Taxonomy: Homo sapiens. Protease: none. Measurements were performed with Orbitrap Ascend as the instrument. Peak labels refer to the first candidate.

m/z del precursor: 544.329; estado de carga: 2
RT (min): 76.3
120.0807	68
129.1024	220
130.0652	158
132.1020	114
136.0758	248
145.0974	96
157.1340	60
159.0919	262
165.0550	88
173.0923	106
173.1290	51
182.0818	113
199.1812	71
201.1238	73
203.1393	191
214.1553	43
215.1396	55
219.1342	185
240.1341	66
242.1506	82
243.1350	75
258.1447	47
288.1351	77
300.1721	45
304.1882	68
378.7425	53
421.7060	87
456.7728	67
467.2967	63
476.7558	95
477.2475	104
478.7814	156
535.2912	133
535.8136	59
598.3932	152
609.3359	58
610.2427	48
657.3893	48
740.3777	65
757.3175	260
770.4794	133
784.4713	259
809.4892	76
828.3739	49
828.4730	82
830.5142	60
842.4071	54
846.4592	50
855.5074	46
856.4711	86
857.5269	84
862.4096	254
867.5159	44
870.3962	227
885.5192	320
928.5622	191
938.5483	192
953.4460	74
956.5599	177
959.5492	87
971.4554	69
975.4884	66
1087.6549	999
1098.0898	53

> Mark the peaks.
132.10 y1 +I
203.14 y2 +A
304.19 y3 +T
830.51 y7
959.55 y8 +E
258.14 b2 +KE
598.39 b5 +KVL
784.47 b6 +W
885.52 b7 +T
956.56 b8 +A
478.78 b8²⁺
240.13 b2-H2O
467.30 b4-H2O
867.52 b7-H2O
938.55 b8-H2O
857.53 a7
928.56 a8
535.81 prec-NH3²⁺
1087.65 prec
159.09 Imm-W

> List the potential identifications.
KEKVLWTAI (almost certain, 99%)

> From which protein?
Protein transport protein Sec61 subunit alpha isoform 1 (SEC61A1, P61619), residues 29 to 37.

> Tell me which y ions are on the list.
y1, y2, y3, y7 and y8.

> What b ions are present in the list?
b2, b5, b6, b7 and b8.